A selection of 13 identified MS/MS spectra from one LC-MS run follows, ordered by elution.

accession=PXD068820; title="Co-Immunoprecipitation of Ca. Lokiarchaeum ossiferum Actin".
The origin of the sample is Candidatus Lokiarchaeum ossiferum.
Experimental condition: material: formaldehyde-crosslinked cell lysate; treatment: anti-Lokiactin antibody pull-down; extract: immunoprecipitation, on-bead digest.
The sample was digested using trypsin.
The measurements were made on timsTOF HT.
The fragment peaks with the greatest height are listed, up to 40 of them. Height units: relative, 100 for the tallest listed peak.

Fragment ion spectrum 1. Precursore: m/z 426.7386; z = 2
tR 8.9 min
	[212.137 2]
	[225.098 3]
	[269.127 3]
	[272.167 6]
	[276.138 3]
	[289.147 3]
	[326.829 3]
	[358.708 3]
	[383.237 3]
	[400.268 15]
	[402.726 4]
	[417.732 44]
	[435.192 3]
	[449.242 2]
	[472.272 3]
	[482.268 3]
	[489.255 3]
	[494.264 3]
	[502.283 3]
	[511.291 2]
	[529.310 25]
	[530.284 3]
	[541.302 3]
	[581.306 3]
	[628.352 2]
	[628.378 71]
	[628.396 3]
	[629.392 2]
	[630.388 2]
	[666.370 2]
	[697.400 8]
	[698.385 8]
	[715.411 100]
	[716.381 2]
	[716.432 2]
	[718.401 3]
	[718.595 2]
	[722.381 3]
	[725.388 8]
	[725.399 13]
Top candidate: HSVEKPR, 99%
Formula: C36H61N13O11
Calculated mass: 851.4613 Da
Mass error: +1.5 ppm
Bond coverage: 5 of 6
From protein: Acetate--CoA ligase (NEF87_005086, A0ABY6HZQ2)
Order not shown by the fragments: P6-R7
Peaks accounted for:
	[212.137 2] unknown
	[225.098 3] b2
	[269.127 3] unknown
	[272.167 6] unknown
	[276.138 3] unknown
	[289.147 3] unknown
	[326.829 3] unknown
	[358.708 3] unknown
	[383.237 3] y3-NH3
	[400.268 15] y3
	[402.726 4] unknown
	[417.732 44] precursor-H2O 2+
	[435.192 3] unknown
	[449.242 2] unknown
	[472.272 3] unknown
	[482.268 3] unknown
	[489.255 3] unknown
	[494.264 3] unknown
	[502.283 3] unknown
	[511.291 2] unknown
	[529.310 25] y4
	[530.284 3] unknown
	[541.302 3] unknown
	[581.306 3] b5
	[628.352 2] unknown
	[628.378 71] y5
	[628.396 3] unknown
	[629.392 2] unknown
	[630.388 2] unknown
	[666.370 2] unknown
	[697.400 8] y6-H2O
	[698.385 8] y6-NH3
	[715.411 100] y6
	[716.381 2] unknown
	[716.432 2] unknown
	[718.401 3] unknown
	[718.595 2] unknown
	[722.381 3] unknown
	[725.388 8] unknown
	[725.399 13] unknown

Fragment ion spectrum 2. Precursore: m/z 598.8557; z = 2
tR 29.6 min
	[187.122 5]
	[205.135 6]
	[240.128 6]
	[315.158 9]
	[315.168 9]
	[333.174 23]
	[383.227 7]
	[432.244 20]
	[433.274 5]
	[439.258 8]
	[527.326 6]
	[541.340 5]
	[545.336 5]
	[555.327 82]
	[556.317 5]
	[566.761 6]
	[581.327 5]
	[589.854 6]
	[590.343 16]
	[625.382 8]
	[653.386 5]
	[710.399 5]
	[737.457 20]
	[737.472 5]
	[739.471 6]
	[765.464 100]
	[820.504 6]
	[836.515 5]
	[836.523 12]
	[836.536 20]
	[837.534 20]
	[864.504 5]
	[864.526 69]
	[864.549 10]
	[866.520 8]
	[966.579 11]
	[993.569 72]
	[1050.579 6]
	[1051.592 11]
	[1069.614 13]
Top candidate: RLVGEPLVEGK, 99%
Formula: C53H93N15O16
Calculated mass: 1195.6925 Da
Mass error: +3.7 ppm
Bond coverage: 6 of 10
From protein: threonine--tRNA ligase (NEF87_001418, A0ABY6HNP2)
Order not shown by the fragments: R1-E5
Peaks accounted for:
	[187.122 5] unknown
	[205.135 6] unknown
	[240.128 6] unknown
	[315.158 9] unknown
	[315.168 9] y3-H2O
	[333.174 23] y3
	[383.227 7] b7 2+
	[432.244 20] y4
	[433.274 5] unknown
	[439.258 8] unknown
	[527.326 6] y5-H2O
	[541.340 5] unknown
	[545.336 5] y5
	[555.327 82] b5
	[556.317 5] unknown
	[566.761 6] unknown
	[581.327 5] unknown
	[589.854 6] precursor-H2O 2+
	[590.343 16] precursor-NH3 2+
	[625.382 8] unknown
	[653.386 5] unknown
	[710.399 5] unknown
	[737.457 20] unknown
	[737.472 5] unknown
	[739.471 6] unknown
	[765.464 100] b7
	[820.504 6] unknown
	[836.515 5] unknown
	[836.523 12] unknown
	[836.536 20] a8
	[837.534 20] a8 isotope
	[864.504 5] unknown
	[864.526 69] b8
	[864.549 10] unknown
	[866.520 8] unknown
	[966.579 11] unknown
	[993.569 72] b9
	[1050.579 6] b10
	[1051.592 11] unknown
	[1069.614 13] unknown

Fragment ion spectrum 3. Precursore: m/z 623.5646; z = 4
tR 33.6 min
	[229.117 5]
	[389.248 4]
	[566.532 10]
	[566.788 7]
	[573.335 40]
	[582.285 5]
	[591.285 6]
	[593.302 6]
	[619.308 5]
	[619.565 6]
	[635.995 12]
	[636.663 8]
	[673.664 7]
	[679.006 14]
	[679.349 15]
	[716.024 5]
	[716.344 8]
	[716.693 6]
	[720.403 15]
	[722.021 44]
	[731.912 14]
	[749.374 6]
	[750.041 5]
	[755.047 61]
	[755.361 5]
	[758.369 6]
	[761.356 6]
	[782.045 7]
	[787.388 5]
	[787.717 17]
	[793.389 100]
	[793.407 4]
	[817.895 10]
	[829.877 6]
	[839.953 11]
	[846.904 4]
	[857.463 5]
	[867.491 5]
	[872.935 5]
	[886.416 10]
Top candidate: IDVEEALRENHAEQHFPSNKK, 99%
Formula: C107H167N33O36
Calculated mass: 2490.2251 Da
Mass error: +1.7 ppm
Bond coverage: 10 of 20
From protein: Dihydromethanophenazine:CoB--CoM heterodisulfide reductase subunit D (NEF87_004857, A0ABY6HYH4)
Order not shown by the fragments: A6-H11, A12-Q14, P17-S18, N19-K21
Peaks accounted for:
	[229.117 5] b2
	[389.248 4] y3
	[566.532 10] y19 4+
	[566.788 7] y19 4+ isotope
	[573.335 40] y5
	[582.285 5] unknown
	[591.285 6] b15 3+
	[593.302 6] y10 2+
	[619.308 5] precursor-NH3 4+
	[619.565 6] precursor-NH3 4+ isotope
	[635.995 12] y16 3+
	[636.663 8] unknown
	[673.664 7] unknown
	[679.006 14] y17 3+
	[679.349 15] unknown
	[716.024 5] unknown
	[716.344 8] unknown
	[716.693 6] unknown
	[720.403 15] y6
	[722.021 44] y18 3+
	[731.912 14] unknown
	[749.374 6] unknown
	[750.041 5] unknown
	[755.047 61] y19 3+
	[755.361 5] unknown
	[758.369 6] unknown
	[761.356 6] unknown
	[782.045 7] unknown
	[787.388 5] unknown
	[787.717 17] unknown
	[793.389 100] y20 3+
	[793.407 4] unknown
	[817.895 10] b14 2+
	[829.877 6] unknown
	[839.953 11] unknown
	[846.904 4] unknown
	[857.463 5] y7
	[867.491 5] unknown
	[872.935 5] unknown
	[886.416 10] b15 2+

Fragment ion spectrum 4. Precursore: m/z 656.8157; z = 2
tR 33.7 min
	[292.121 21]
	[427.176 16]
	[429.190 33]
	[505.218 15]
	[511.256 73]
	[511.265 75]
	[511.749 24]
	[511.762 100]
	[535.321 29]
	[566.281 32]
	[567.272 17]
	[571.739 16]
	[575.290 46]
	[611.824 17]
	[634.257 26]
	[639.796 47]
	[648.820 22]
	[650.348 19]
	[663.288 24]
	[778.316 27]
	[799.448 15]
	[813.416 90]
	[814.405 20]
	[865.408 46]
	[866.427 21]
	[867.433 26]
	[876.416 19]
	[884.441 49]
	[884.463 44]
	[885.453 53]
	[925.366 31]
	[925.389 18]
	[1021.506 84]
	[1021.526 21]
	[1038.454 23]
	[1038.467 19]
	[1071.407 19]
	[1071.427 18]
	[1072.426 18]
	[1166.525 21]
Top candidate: YQHAYDFLQK, 99%
Formula: C62H85N15O17
Calculated mass: 1311.6248 Da
Mass error: -6.0 ppm
Bond coverage: 9 of 9
From protein: Tetratricopeptide repeat protein (NEF87_002794, A0ABY6HSM3)
Order not shown by the fragments: none
Peaks accounted for:
	[292.121 21] unknown
	[427.176 16] unknown
	[429.190 33] b3
	[505.218 15] unknown
	[511.256 73] y8 2+
	[511.265 75] unknown
	[511.749 24] unknown
	[511.762 100] unknown
	[535.321 29] y4
	[566.281 32] y9-H2O 2+
	[567.272 17] unknown
	[571.739 16] unknown
	[575.290 46] y9 2+
	[611.824 17] unknown
	[634.257 26] unknown
	[639.796 47] unknown
	[648.820 22] unknown
	[650.348 19] y5
	[663.288 24] b5
	[778.316 27] b6
	[799.448 15] unknown
	[813.416 90] y6
	[814.405 20] unknown
	[865.408 46] unknown
	[866.427 21] y7-H2O
	[867.433 26] y7-NH3
	[876.416 19] unknown
	[884.441 49] y7
	[884.463 44] unknown
	[885.453 53] unknown
	[925.366 31] unknown
	[925.389 18] b7
	[1021.506 84] y8
	[1021.526 21] unknown
	[1038.454 23] unknown
	[1038.467 19] b8
	[1071.407 19] unknown
	[1071.427 18] unknown
	[1072.426 18] unknown
	[1166.525 21] b9

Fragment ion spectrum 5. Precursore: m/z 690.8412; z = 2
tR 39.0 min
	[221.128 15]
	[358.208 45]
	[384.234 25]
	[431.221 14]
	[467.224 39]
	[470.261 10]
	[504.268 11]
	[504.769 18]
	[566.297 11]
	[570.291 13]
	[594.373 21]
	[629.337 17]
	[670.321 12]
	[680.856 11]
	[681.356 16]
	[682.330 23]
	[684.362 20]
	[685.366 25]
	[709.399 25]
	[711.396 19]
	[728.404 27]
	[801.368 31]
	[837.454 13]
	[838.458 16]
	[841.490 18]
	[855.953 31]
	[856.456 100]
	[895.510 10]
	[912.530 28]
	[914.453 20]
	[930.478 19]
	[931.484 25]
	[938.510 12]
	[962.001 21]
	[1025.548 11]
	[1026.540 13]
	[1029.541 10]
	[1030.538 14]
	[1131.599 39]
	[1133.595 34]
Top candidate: (pyro)-QIGNAIMEHTGAR, 90%
Formula: C57H93N19O19S
Calculated mass: 1379.6616 Da
Mass error: +4.5 ppm
Bond coverage: 3 of 12
From protein: GTP cyclohydrolase 1 (folE, A0ABY6HWY0)
Order not shown by the fragments: Q1-A5, E8-R13
Peaks accounted for:
	[221.128 15] unknown
	[358.208 45] unknown
	[384.234 25] unknown
	[431.221 14] unknown
	[467.224 39] b5
	[470.261 10] unknown
	[504.268 11] unknown
	[504.769 18] unknown
	[566.297 11] unknown
	[570.291 13] unknown
	[594.373 21] unknown
	[629.337 17] unknown
	[670.321 12] y6
	[680.856 11] unknown
	[681.356 16] unknown
	[682.330 23] precursor-NH3 2+
	[684.362 20] unknown
	[685.366 25] unknown
	[709.399 25] unknown
	[711.396 19] unknown
	[728.404 27] unknown
	[801.368 31] y7
	[837.454 13] unknown
	[838.458 16] unknown
	[841.490 18] unknown
	[855.953 31] unknown
	[856.456 100] unknown
	[895.510 10] unknown
	[912.530 28] unknown
	[914.453 20] y8
	[930.478 19] unknown
	[931.484 25] unknown
	[938.510 12] unknown
	[962.001 21] unknown
	[1025.548 11] unknown
	[1026.540 13] unknown
	[1029.541 10] unknown
	[1030.538 14] unknown
	[1131.599 39] unknown
	[1133.595 34] unknown
Probable co-eluting peptide: RINPLDQTSMALVRDPNK/3 at m/z 690.04, with y3 358.208, b3 384.234, b5 594.373, y5 629.337, b6 709.399, y6 728.404, b7 837.454, y7 841.490, y8 912.530, b8 938.510

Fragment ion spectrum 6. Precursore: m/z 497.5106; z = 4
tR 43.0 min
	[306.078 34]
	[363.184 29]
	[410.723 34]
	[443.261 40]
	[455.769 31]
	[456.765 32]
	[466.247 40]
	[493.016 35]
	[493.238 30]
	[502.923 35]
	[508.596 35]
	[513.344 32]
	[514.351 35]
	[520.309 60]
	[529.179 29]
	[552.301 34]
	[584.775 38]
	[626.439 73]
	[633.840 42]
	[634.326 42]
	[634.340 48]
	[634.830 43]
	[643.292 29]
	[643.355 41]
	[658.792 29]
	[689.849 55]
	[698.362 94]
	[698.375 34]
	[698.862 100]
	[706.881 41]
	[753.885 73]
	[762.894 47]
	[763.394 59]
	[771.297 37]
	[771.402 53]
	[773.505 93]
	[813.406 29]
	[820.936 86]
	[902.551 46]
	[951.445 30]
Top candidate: QAFVEQMNHEFIRPLK, 99%
Formula: C90H139N25O24S
Calculated mass: 1986.0146 Da
Mass error: -0.6 ppm
Bond coverage: 7 of 15
From protein: BAR domain-containing protein (NEF87_003839, A0ABY6HYC5)
Order not shown by the fragments: Q1-F3, Q6-N8, I12-K16
Peaks accounted for:
	[306.078 34] unknown
	[363.184 29] unknown
	[410.723 34] unknown
	[443.261 40] y7-NH3 2+
	[455.769 31] unknown
	[456.765 32] unknown
	[466.247 40] unknown
	[493.016 35] unknown
	[493.238 30] unknown
	[502.923 35] unknown
	[508.596 35] unknown
	[513.344 32] unknown
	[514.351 35] unknown
	[520.309 60] y8 2+
	[529.179 29] unknown
	[552.301 34] unknown
	[584.775 38] unknown
	[626.439 73] y5
	[633.840 42] y10-H2O 2+
	[634.326 42] unknown
	[634.340 48] y10-NH3 2+
	[634.830 43] unknown
	[643.292 29] unknown
	[643.355 41] unknown
	[658.792 29] unknown
	[689.849 55] unknown
	[698.362 94] y11-NH3 2+
	[698.375 34] unknown
	[698.862 100] y11-NH3 2+ isotope
	[706.881 41] y11 2+
	[753.885 73] unknown
	[762.894 47] y12-NH3 2+
	[763.394 59] y12-NH3 2+ isotope
	[771.297 37] unknown
	[771.402 53] y12 2+
	[773.505 93] y6
	[813.406 29] unknown
	[820.936 86] y13 2+
	[902.551 46] y7
	[951.445 30] unknown

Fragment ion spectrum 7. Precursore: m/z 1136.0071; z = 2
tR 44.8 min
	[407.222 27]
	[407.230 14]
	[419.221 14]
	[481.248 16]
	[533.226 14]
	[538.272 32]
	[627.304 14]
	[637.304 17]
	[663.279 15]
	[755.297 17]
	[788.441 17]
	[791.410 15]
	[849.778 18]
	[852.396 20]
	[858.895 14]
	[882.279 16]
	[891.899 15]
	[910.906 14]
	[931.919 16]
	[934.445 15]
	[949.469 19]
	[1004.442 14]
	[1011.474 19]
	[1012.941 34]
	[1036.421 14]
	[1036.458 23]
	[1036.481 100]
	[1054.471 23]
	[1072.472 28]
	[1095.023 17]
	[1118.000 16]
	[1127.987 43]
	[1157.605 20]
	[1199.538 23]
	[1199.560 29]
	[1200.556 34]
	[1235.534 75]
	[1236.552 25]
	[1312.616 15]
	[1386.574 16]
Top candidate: FVYASSGC(cam)SIYPSNAEMPYK, 90%
Formula: C102H147N23O32S2
Calculated mass: 2270.0024 Da
Mass error: -1.2 ppm
Bond coverage: 8 of 19
From protein: GDP-L-fucose synthase (NEF87_004310, A0ABY6HWX0)
Order not shown by the fragments: F1-V2, Y3-A4, S5-S9, P12-S13, N14-E16, P18-K20
Peaks accounted for:
	[407.222 27] unknown
	[407.230 14] y3
	[419.221 14] unknown
	[481.248 16] b4
	[533.226 14] unknown
	[538.272 32] y4
	[627.304 14] unknown
	[637.304 17] b6-H2O
	[663.279 15] unknown
	[755.297 17] unknown
	[788.441 17] unknown
	[791.410 15] unknown
	[849.778 18] unknown
	[852.396 20] y7
	[858.895 14] unknown
	[882.279 16] unknown
	[891.899 15] unknown
	[910.906 14] unknown
	[931.919 16] unknown
	[934.445 15] unknown
	[949.469 19] unknown
	[1004.442 14] y18-NH3 2+
	[1011.474 19] unknown
	[1012.941 34] y18 2+
	[1036.421 14] unknown
	[1036.458 23] unknown
	[1036.481 100] y9
	[1054.471 23] b10-H2O
	[1072.472 28] b10
	[1095.023 17] unknown
	[1118.000 16] unknown
	[1127.987 43] unknown
	[1157.605 20] unknown
	[1199.538 23] y10
	[1199.560 29] unknown
	[1200.556 34] unknown
	[1235.534 75] b11
	[1236.552 25] unknown
	[1312.616 15] y11
	[1386.574 16] unknown

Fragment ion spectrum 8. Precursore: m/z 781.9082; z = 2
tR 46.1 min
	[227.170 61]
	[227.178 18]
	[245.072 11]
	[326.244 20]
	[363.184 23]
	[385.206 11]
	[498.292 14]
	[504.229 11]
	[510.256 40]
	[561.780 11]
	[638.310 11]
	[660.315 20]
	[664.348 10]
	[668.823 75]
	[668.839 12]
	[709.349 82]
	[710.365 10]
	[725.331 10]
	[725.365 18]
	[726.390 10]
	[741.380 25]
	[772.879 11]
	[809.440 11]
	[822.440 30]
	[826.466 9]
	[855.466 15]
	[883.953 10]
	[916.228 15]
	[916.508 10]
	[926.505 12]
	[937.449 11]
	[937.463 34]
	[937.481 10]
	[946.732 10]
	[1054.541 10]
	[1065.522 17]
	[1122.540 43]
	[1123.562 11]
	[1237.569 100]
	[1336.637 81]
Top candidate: IIVDGQDIAQFTDK, 99%
Formula: C69H111N17O24
Calculated mass: 1561.7988 Da
Mass error: +2.0 ppm
Bond coverage: 11 of 13
From protein: Vitamin B12 import ATP-binding protein BtuD (NEF87_001750, A0ABY6HPL8)
Order not shown by the fragments: T12-K14
Peaks accounted for:
	[227.170 61] unknown
	[227.178 18] b2
	[245.072 11] unknown
	[326.244 20] b3
	[363.184 23] y3
	[385.206 11] internal IVDG
	[498.292 14] b5
	[504.229 11] unknown
	[510.256 40] y4
	[561.780 11] y10 2+
	[638.310 11] y5
	[660.315 20] y12-NH3 2+
	[664.348 10] unknown
	[668.823 75] y12 2+
	[668.839 12] unknown
	[709.349 82] y6
	[710.365 10] unknown
	[725.331 10] unknown
	[725.365 18] y13 2+
	[726.390 10] unknown
	[741.380 25] b7
	[772.879 11] unknown
	[809.440 11] unknown
	[822.440 30] y7
	[826.466 9] unknown
	[855.466 15] unknown
	[883.953 10] unknown
	[916.228 15] unknown
	[916.508 10] unknown
	[926.505 12] unknown
	[937.449 11] unknown
	[937.463 34] y8
	[937.481 10] unknown
	[946.732 10] unknown
	[1054.541 10] unknown
	[1065.522 17] y9
	[1122.540 43] y10
	[1123.562 11] unknown
	[1237.569 100] y11
	[1336.637 81] y12

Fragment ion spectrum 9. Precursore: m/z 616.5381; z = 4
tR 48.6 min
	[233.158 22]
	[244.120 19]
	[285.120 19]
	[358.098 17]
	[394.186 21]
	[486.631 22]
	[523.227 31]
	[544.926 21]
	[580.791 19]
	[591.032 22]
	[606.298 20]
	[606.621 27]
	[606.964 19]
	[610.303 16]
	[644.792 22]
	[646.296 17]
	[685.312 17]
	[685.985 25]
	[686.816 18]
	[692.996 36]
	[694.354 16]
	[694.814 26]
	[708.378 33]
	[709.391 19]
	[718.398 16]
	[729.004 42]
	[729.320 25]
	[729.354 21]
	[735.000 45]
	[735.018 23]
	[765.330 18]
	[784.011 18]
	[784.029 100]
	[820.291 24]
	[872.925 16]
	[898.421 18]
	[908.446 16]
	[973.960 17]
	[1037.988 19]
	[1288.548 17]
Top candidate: LFEEEADKITIEEM(ox)DHWGVR, 90%
Formula: C108H163N27O37S
Calculated mass: 2462.1424 Da
Mass error: -7.7 ppm
Bond coverage: 6 of 19
From protein: 3-ketoacyl-CoA thiolase (NEF87_001314, A0ABY6HRC0)
Order not shown by the fragments: D7-I9, T10-E12, E13-R20
Peaks accounted for:
	[233.158 22] unknown
	[244.120 19] unknown
	[285.120 19] unknown
	[358.098 17] unknown
	[394.186 21] unknown
	[486.631 22] unknown
	[523.227 31] y8 2+
	[544.926 21] unknown
	[580.791 19] unknown
	[591.032 22] unknown
	[606.298 20] unknown
	[606.621 27] unknown
	[606.964 19] unknown
	[610.303 16] unknown
	[644.792 22] unknown
	[646.296 17] unknown
	[685.312 17] unknown
	[685.985 25] unknown
	[686.816 18] unknown
	[692.996 36] unknown
	[694.354 16] unknown
	[694.814 26] y11 2+
	[708.378 33] unknown
	[709.391 19] unknown
	[718.398 16] unknown
	[729.004 42] unknown
	[729.320 25] unknown
	[729.354 21] unknown
	[735.000 45] y18 3+
	[735.018 23] unknown
	[765.330 18] unknown
	[784.011 18] unknown
	[784.029 100] y19 3+
	[820.291 24] unknown
	[872.925 16] y14 2+
	[898.421 18] unknown
	[908.446 16] y15 2+
	[973.960 17] unknown
	[1037.988 19] unknown
	[1288.548 17] unknown

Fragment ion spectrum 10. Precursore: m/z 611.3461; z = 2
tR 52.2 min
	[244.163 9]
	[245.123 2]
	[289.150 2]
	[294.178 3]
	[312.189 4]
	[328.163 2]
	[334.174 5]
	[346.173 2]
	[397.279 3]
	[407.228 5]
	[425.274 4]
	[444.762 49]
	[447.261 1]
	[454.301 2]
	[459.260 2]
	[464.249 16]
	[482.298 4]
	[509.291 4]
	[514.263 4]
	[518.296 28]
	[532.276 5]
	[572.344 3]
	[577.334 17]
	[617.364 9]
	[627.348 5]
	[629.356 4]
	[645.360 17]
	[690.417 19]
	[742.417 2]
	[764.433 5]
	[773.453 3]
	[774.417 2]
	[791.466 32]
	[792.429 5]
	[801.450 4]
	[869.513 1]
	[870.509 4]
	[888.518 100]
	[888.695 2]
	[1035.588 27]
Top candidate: SVFPTLIGYPK, 99%
Formula: C60H92N12O15
Calculated mass: 1220.6805 Da
Mass error: -2.3 ppm
Bond coverage: 8 of 10
From protein: Actin, cytoplasmic 2 (NEF87_003313, A0ABY6HUK8)
Order not shown by the fragments: S1-V2, P10-K11
Peaks accounted for:
	[244.163 9] y2
	[245.123 2] unknown
	[289.150 2] unknown
	[294.178 3] unknown
	[312.189 4] internal PTL
	[328.163 2] internal FPT-H2O
	[334.174 5] b3
	[346.173 2] internal FPT
	[397.279 3] unknown
	[407.228 5] y3
	[425.274 4] internal PTLI
	[444.762 49] y8 2+
	[447.261 1] internal LIGY
	[454.301 2] unknown
	[459.260 2] internal FPTL
	[464.249 16] y4
	[482.298 4] internal PTLIG
	[509.291 4] y9-H2O 2+
	[514.263 4] b5-H2O
	[518.296 28] y9 2+
	[532.276 5] b5
	[572.344 3] unknown
	[577.334 17] y5
	[617.364 9] a6
	[627.348 5] b6-H2O
	[629.356 4] unknown
	[645.360 17] b6
	[690.417 19] y6
	[742.417 2] unknown
	[764.433 5] unknown
	[773.453 3] y7-H2O
	[774.417 2] unknown
	[791.466 32] y7
	[792.429 5] unknown
	[801.450 4] unknown
	[869.513 1] unknown
	[870.509 4] y8-H2O
	[888.518 100] y8
	[888.695 2] unknown
	[1035.588 27] y9

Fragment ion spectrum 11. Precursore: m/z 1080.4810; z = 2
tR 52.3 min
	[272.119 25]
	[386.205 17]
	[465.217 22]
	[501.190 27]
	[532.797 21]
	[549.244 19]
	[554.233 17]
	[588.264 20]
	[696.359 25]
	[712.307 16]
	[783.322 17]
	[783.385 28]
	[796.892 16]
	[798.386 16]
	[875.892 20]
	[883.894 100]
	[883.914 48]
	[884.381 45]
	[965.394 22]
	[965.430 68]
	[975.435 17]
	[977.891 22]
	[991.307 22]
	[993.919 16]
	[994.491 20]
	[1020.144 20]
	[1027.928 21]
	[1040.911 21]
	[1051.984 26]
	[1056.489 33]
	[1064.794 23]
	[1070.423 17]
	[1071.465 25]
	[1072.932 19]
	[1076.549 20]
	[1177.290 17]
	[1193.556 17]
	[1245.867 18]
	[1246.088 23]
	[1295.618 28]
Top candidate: TEYPEYGYTSWSYFNPR, 90%
Formula: C102H130N22O31
Calculated mass: 2158.9272 Da
Mass error: +9.4 ppm
Bond coverage: 6 of 16
From protein: VCBS repeat-containing protein (NEF87_004126, A0ABY6HWT4)
Order not shown by the fragments: T1-E2, P4-Y6, G7-T9, S10-W11, Y13-R17
Peaks accounted for:
	[272.119 25] unknown
	[386.205 17] unknown
	[465.217 22] unknown
	[501.190 27] unknown
	[532.797 21] unknown
	[549.244 19] unknown
	[554.233 17] unknown
	[588.264 20] unknown
	[696.359 25] y5
	[712.307 16] unknown
	[783.322 17] b6
	[783.385 28] y6
	[796.892 16] unknown
	[798.386 16] unknown
	[875.892 20] unknown
	[883.894 100] y14 2+
	[883.914 48] unknown
	[884.381 45] unknown
	[965.394 22] unknown
	[965.430 68] y15 2+
	[975.435 17] unknown
	[977.891 22] unknown
	[991.307 22] unknown
	[993.919 16] unknown
	[994.491 20] unknown
	[1020.144 20] unknown
	[1027.928 21] unknown
	[1040.911 21] unknown
	[1051.984 26] unknown
	[1056.489 33] y8
	[1064.794 23] unknown
	[1070.423 17] unknown
	[1071.465 25] precursor-H2O 2+
	[1072.932 19] unknown
	[1076.549 20] unknown
	[1177.290 17] unknown
	[1193.556 17] unknown
	[1245.867 18] unknown
	[1246.088 23] unknown
	[1295.618 28] unknown

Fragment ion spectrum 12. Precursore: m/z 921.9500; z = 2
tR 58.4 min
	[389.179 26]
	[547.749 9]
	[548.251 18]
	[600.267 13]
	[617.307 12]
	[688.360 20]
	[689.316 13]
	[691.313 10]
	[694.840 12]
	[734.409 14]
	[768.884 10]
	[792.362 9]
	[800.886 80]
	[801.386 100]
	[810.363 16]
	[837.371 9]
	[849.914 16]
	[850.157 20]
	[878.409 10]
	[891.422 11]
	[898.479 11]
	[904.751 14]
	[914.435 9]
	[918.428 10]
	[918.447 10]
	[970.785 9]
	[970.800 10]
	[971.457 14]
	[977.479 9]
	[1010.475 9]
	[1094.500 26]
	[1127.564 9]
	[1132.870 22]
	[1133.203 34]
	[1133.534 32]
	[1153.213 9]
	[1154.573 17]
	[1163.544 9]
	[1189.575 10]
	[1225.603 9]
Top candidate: ELPDYAQEYVEM(ox)VIK, 90%
Formula: C83H127N17O28S
Calculated mass: 1841.8757 Da
Mass error: +5.3 ppm
Bond coverage: 5 of 14
From protein: ATP citrate synthase (NEF87_000072, A0ABY6HJT3)
Order not shown by the fragments: E1-L2, P3-D4, Q7-Y9, V10-K15
Peaks accounted for:
	[389.179 26] unknown
	[547.749 9] unknown
	[548.251 18] unknown
	[600.267 13] b5-H2O
	[617.307 12] unknown
	[688.360 20] unknown
	[689.316 13] b6
	[691.313 10] unknown
	[694.840 12] y11 2+
	[734.409 14] y6
	[768.884 10] y13-CH4SO 2+
	[792.362 9] y13-NH3 2+
	[800.886 80] y13 2+
	[801.386 100] y13 2+ isotope
	[810.363 16] unknown
	[837.371 9] unknown
	[849.914 16] unknown
	[850.157 20] unknown
	[878.409 10] unknown
	[891.422 11] unknown
	[898.479 11] unknown
	[904.751 14] unknown
	[914.435 9] unknown
	[918.428 10] unknown
	[918.447 10] unknown
	[970.785 9] unknown
	[970.800 10] unknown
	[971.457 14] unknown
	[977.479 9] unknown
	[1010.475 9] unknown
	[1094.500 26] unknown
	[1127.564 9] unknown
	[1132.870 22] unknown
	[1133.203 34] unknown
	[1133.534 32] unknown
	[1153.213 9] unknown
	[1154.573 17] y9
	[1163.544 9] unknown
	[1189.575 10] unknown
	[1225.603 9] y10

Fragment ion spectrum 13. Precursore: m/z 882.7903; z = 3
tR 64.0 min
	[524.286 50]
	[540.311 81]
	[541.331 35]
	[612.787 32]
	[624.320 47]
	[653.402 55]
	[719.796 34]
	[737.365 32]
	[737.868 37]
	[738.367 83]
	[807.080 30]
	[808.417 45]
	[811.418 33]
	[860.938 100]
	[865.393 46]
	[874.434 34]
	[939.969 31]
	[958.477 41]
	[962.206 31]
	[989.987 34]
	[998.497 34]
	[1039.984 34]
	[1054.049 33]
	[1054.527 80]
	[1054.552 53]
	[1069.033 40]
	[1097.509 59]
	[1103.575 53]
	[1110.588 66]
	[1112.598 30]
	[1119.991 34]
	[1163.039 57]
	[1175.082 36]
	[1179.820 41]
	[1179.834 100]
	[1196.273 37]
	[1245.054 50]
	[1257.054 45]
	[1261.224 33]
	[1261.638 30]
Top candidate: NLAQLIDSAVFPGLQGGPHDNVNAAK, 90%
Formula: C116H184N34O37
Calculated mass: 2645.3562 Da
Mass error: -2.7 ppm
Bond coverage: 8 of 25
From protein: Serine hydroxymethyltransferase (glyA, A0ABY6HW69)
Order not shown by the fragments: N1-L2, A3-Q4, S8-A9, P12-K26
Peaks accounted for:
	[524.286 50] unknown
	[540.311 81] b5
	[541.331 35] unknown
	[612.787 32] unknown
	[624.320 47] unknown
	[653.402 55] b6
	[719.796 34] unknown
	[737.365 32] unknown
	[737.868 37] y15 2+
	[738.367 83] unknown
	[807.080 30] y24 3+
	[808.417 45] unknown
	[811.418 33] y16 2+
	[860.938 100] y17 2+
	[865.393 46] unknown
	[874.434 34] unknown
	[939.969 31] y19 2+
	[958.477 41] unknown
	[962.206 31] unknown
	[989.987 34] unknown
	[998.497 34] unknown
	[1039.984 34] unknown
	[1054.049 33] y21 2+
	[1054.527 80] unknown
	[1054.552 53] y21 2+ isotope
	[1069.033 40] unknown
	[1097.509 59] unknown
	[1103.575 53] unknown
	[1110.588 66] y22 2+
	[1112.598 30] unknown
	[1119.991 34] unknown
	[1163.039 57] unknown
	[1175.082 36] unknown
	[1179.820 41] unknown
	[1179.834 100] unknown
	[1196.273 37] unknown
	[1245.054 50] unknown
	[1257.054 45] unknown
	[1261.224 33] unknown
	[1261.638 30] unknown